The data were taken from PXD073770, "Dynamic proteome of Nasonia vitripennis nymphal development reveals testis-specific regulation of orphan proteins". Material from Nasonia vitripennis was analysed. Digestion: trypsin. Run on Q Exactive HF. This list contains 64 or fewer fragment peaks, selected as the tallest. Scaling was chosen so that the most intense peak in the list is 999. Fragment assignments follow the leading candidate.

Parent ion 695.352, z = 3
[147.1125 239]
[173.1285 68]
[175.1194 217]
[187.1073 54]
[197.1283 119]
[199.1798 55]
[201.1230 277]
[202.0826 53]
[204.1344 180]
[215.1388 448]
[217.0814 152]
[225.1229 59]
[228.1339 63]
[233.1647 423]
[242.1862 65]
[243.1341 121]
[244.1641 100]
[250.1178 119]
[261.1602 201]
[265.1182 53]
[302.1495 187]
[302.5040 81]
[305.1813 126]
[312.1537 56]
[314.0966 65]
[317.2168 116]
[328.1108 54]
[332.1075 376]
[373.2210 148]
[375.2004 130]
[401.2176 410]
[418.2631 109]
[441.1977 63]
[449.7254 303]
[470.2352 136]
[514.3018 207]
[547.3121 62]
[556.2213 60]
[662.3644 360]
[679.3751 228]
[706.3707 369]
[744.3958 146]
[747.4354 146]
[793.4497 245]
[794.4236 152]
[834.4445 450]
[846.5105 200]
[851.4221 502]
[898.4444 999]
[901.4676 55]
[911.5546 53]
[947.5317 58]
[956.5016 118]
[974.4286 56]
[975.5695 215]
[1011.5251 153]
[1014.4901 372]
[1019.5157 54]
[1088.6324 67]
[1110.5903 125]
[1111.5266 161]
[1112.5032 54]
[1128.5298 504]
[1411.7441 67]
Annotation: 898.4444 (y8) | 834.4445 (y8-CH4SO) | 215.1388 (a2) | 401.2176 (internal VPGF) | 332.1075 (internal SED) | 706.3707 (y13++) | 449.7254 (y8++) | 147.1125 (y1) | 514.3018 (internal PGFVI) | 302.1495 (internal PGF) | 1011.5251 (y9) | 470.2352 (y4) | 1110.5903 (y10) | 243.1341 (b2) | 1411.7441 (y13) | 314.0966 (internal SED-H2O) | 441.1977 (b4-H2O) | 556.2213 (b5-H2O) | 225.1229 (b2-H2O) | 947.5317 (y9-CH4SO) | 312.1537 (b3-H2O)
Call: ELSEDVPGFVIPM[Oxidation]AIGHEK (fairly high, 90%)
Modified residues: oxidation on M13
Elemental formula: C93H146N22O30S
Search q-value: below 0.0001
Species: Nasonia vitripennis
Observed mass: 2083.034 Da
Residues the ladder does not order: E1-L2, S3-V6, P7-F9, P12-I15, G16-E18